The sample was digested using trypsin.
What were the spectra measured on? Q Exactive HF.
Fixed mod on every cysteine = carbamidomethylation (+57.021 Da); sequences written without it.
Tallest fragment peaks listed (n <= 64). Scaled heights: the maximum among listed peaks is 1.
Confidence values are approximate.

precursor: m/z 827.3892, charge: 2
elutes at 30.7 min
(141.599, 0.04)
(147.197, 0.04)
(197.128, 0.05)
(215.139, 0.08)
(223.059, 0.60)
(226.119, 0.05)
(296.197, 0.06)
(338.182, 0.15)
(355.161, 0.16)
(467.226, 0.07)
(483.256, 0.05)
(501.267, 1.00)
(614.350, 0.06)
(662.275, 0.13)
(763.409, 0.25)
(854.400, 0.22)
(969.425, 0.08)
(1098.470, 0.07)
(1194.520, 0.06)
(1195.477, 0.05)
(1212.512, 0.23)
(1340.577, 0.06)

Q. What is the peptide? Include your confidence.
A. ITVQNEDGSKDEYR
ID confidence: near certain

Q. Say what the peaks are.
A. {"197.128": "b2-H2O", "215.139": "b2", "296.197": "b3-H2O", "338.182": "y2", "467.226": "y3", "662.275": "y11-NH3++", "854.400": "y7", "969.425": "y8", "1098.470": "y9", "1195.477": "y10-NH3", "1212.512": "y10", "1340.577": "y11"}

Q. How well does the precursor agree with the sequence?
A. Expected m/z 827.3894; deviation -0.2 ppm.

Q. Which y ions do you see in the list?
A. y2, y3, y7, y8, y9, y10 and y11.

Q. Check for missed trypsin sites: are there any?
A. n = 1; after K10.

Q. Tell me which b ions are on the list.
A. b2.